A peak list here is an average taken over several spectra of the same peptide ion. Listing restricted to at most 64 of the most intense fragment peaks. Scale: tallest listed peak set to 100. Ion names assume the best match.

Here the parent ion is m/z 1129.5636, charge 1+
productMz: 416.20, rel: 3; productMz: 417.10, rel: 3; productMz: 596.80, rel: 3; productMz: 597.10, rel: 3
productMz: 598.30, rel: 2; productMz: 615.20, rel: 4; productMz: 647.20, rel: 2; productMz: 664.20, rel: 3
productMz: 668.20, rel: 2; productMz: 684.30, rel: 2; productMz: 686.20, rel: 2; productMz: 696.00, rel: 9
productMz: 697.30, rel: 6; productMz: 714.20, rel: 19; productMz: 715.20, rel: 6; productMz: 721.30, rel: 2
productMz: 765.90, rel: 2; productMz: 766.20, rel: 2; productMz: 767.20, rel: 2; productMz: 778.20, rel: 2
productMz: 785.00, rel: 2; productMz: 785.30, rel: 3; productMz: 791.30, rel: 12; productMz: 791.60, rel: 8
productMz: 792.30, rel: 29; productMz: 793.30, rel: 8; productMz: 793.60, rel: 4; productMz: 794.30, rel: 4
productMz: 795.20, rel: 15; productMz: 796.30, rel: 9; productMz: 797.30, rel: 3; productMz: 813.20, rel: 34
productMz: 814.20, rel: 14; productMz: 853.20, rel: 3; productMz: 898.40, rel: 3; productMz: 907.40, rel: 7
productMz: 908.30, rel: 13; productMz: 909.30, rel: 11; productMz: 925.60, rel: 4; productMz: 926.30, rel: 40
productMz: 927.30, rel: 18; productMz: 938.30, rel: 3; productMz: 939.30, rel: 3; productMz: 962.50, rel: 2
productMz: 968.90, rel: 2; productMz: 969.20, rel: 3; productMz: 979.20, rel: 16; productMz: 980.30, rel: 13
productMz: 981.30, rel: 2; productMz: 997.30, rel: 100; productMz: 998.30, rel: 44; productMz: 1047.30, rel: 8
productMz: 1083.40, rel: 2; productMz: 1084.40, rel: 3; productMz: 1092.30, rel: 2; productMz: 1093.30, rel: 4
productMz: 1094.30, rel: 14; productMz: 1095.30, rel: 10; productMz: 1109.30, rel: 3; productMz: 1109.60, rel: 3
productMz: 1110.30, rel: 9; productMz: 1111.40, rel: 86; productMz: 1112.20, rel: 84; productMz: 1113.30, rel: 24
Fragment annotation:
714.20 b6
813.20 b7 +V
926.30 b8 +L
997.30 b9 +A
696.00 b6-18
795.20 b7-18
908.30 b8-18
979.20 b9-18
1111.40 precursor-18
715.20 b6 13C
796.30 b7-18 13C
814.20 b7 13C
927.30 b8 13C
980.30 b9-18 13C
998.30 b9 13C
Candidates: {"EFSHNVVLAN": 0.99}
Modified residues: none; Molecular formula: C50H76N14O16; Backbone bonds with an ion: 4 of 9; Protein match: Aspartate carbamoyltransferase regulatory chain (pyrI, P0A7F3); Protein's organism: Escherichia coli; Residues the ladder does not order: E1-V6

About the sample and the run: Species sampled: Escherichia coli. The fragmentation method was CID. Low-resolution MS/MS; allow 0.5 m/z on fragment masses.